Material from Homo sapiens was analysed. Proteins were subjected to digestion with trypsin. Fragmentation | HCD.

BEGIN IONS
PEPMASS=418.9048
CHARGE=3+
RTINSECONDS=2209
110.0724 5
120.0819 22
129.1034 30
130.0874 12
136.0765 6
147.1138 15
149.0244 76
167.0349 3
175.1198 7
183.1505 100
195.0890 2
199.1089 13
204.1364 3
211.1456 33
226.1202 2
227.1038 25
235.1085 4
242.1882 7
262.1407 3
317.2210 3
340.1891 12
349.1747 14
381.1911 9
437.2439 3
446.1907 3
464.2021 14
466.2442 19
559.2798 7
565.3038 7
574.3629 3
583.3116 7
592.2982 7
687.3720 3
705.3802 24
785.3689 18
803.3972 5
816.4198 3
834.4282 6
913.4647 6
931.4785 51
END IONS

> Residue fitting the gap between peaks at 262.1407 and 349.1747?
It works out to 87.0340, which fits serine (S) (residue mass 87.0320).

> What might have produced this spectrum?
IPLPELKDSDK
Confidence: almost certain

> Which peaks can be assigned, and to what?
- 129.1034: y1-H2O
- 130.0874: y1-NH3
- 147.1138: y1
- 183.1505: a2
- 199.1089: int(PE-CO)
- 211.1456: b2
- 227.1038: int(PE)
- 242.1882: int(LK)
- 262.1407: y2
- 340.1891: int(LPE)
- 349.1747: y3
- 437.2439: int(PLPE)
- 446.1907: y4-H2O
- 464.2021: y4
- 466.2442: y8++
- 583.3116: int(PELKD)
- 592.2982: y5
- 687.3720: y6-H2O
- 705.3802: y6
- 816.4198: y7-H2O
- 834.4282: y7
- 913.4647: y8-H2O
- 931.4785: y8

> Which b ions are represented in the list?
b2.

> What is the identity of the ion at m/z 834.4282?
The signal at m/z 834.4282 corresponds to y7, namely the last 7 residues (ELKDSDK), charge 1+.

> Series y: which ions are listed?
y1, y2, y3, y4, y5, y6, y7 and y8.

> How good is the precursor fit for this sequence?
The error is +4.7 ppm, given a calculated m/z of 418.9028.